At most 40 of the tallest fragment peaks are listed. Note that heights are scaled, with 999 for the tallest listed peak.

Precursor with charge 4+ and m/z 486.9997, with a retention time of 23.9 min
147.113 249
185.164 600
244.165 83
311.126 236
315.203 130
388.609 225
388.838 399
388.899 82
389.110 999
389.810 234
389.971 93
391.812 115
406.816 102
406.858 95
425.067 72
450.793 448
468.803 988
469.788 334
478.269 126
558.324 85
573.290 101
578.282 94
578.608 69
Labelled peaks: 147.113 = y1; 244.165 = y2; 315.203 = y3; 558.324 = y5; 573.290 = y10^2+; 578.282 = y15^3+; 185.164 = a2
Interpretation: LVTDENKEEESIKDAPK (prob. 0.90)
Elemental formula: C82H137N21O33; Theoretical neutral mass: 1943.9688 Da; Bonds covered: 6 of 16; Protein: Poly(A) polymerase (PAP1, P29468); Organism: Saccharomyces cerevisiae; Measured neutral mass: 1943.970 Da; Order not shown by the fragments: L1-V2, T3-K7, E8-I12, K13-D14

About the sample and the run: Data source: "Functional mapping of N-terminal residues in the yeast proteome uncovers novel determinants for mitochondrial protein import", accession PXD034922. This sample is of Saccharomyces cerevisiae origin. The sample: strain: BY4741; material: cells; genotype: NAT3-protein A tagged; treatment: bait Nat3p (NatB); extract: IgG affinity purification of translating ribosomes (sel-TRAP). Enzymatic digestion was performed using trypsin. Spectra from Q Exactive, fragmentation method HCD.